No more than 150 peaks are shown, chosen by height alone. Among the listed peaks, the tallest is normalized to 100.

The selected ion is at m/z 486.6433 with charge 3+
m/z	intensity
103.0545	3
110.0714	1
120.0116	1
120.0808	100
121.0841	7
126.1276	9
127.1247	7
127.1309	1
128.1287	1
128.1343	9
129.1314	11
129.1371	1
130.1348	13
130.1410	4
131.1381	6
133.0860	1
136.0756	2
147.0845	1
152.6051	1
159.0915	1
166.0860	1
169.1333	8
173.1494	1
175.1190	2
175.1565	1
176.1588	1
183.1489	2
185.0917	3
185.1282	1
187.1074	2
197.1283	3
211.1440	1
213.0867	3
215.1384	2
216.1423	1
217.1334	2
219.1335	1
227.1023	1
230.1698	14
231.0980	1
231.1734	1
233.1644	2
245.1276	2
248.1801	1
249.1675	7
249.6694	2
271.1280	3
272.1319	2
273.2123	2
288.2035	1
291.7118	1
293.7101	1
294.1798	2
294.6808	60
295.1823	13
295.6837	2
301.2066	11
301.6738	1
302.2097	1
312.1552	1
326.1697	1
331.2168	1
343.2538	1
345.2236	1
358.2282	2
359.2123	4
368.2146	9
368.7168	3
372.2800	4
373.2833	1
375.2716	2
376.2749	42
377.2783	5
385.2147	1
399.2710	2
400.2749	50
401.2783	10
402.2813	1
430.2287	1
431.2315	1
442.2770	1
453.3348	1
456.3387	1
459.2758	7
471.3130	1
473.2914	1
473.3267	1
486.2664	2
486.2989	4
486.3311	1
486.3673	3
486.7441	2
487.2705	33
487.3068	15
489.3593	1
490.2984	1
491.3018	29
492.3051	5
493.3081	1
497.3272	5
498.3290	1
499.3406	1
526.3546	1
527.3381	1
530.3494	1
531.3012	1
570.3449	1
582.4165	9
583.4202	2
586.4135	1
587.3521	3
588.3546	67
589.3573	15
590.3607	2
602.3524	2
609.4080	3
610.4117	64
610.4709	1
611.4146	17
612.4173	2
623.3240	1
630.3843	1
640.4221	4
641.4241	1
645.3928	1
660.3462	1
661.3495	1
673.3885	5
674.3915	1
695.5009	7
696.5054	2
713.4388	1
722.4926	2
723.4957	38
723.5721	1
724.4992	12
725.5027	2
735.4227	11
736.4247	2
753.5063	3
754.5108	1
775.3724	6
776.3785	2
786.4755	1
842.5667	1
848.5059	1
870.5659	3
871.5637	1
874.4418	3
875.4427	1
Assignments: 376.2749 = y1 | 491.3018 = y2 | 588.3546 = y3 | 294.6808 = y3 2+ | 735.4227 = y4 | 368.2146 = y4 2+ | 848.5059 = y5 | 301.2066 = b1 | 400.2749 = b2 | 497.3272 = b3 | 610.4117 = b4 | 723.4957 = b5 | 870.5659 = b6 | 473.2914 = y2-H2O | 570.3449 = y3-H2O | 359.2123 = y4-H2O 2+ | 273.2123 = a1 | 372.2800 = a2 | 582.4165 = a4 | 695.5009 = a5 | 842.5667 = a6 | 169.1333 = internal VP-CO | 183.1489 = internal PI-CO | 185.0917 = internal PD-CO | 197.1283 = internal VP | 211.1440 = internal PI | 213.0867 = internal PD | 217.1334 = internal FP-CO | 245.1276 = internal FP | 120.0808 = immonium F | 230.1698 = whole tag | 126.1276 = reporter ion | 127.1247 = reporter ion | 127.1309 = reporter ion | 128.1287 = reporter ion | 128.1343 = reporter ion | 129.1314 = reporter ion | 129.1371 = reporter ion | 130.1348 = reporter ion | 130.1410 = reporter ion | 131.1381 = reporter ion | 121.0841 = immonium F 13C | 231.1734 = whole tag 13C | 295.1823 = y3 2+ 13C | 295.6837 = y3 2+ 13C2 | 302.2097 = b1 13C | 368.7168 = y4 2+ 13C | 373.2833 = a2 13C | 377.2783 = y1 13C | 401.2783 = b2 13C | 402.2813 = b2 13C2 | 492.3051 = y2 13C | 493.3081 = y2 13C2 | 498.3290 = b3 13C | 583.4202 = a4 13C | 589.3573 = y3 13C | 590.3607 = y3 13C2 | 611.4146 = b4 13C | 612.4173 = b4 13C2 | 696.5054 = a5 13C | 724.4992 = b5 13C | 725.5027 = b5 13C2 | 736.4247 = y4 13C | 871.5637 = b6 13C
Rank 1: (+229.16)-AVPIIFPDK(+229.16), probability 99%
Calculated monoisotopic mass: 1456.9059 Da
Precursor error: +1.5 ppm
Cleavages seen: 8 of 8
Termini: one end was not made by the enzyme
Order not shown by the fragments: none

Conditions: Source species: Oceanidesulfovibrio marinus. The sample: run type: fraction series; strain: CS1; material: cells. Digest: trypsin. Fragmentation by HCD; spectra measured on Q Exactive Plus.